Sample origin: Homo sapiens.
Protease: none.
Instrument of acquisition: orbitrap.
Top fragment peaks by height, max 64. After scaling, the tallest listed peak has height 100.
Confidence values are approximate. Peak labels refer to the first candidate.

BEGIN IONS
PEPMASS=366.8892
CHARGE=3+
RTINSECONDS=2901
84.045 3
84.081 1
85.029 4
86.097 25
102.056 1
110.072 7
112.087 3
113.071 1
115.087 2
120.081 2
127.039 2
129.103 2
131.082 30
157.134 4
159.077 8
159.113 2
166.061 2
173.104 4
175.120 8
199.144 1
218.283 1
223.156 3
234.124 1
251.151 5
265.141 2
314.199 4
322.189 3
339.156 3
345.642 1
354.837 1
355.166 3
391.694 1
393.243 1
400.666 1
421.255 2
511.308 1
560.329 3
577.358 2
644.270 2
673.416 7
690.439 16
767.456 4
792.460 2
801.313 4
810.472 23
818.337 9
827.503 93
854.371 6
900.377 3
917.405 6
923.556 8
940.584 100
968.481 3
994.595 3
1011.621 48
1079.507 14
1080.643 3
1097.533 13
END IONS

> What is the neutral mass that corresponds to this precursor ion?
The neutral mass is 1097.646 Da, from (m/z − 1.00728) × 3.

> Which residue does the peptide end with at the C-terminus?
Arginine, symbol R.

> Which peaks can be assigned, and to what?
175.120,y1
322.189,y2
421.255,y3
577.358,y4
690.439,y5
827.503,y6
940.584,y7
314.199,y7+++
1011.621,y8
159.077,b2
560.329,y4-NH3
673.416,y5-NH3
810.472,y6-NH3
923.556,y7-NH3
994.595,y8-NH3
131.082,a2
223.156,int. IH-CO
251.151,int. IH
86.097,immonium L/I
110.072,immonium H
112.087,immonium R-NH3
120.081,immonium F

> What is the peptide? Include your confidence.
SAIHIRVFR (confidence 99%)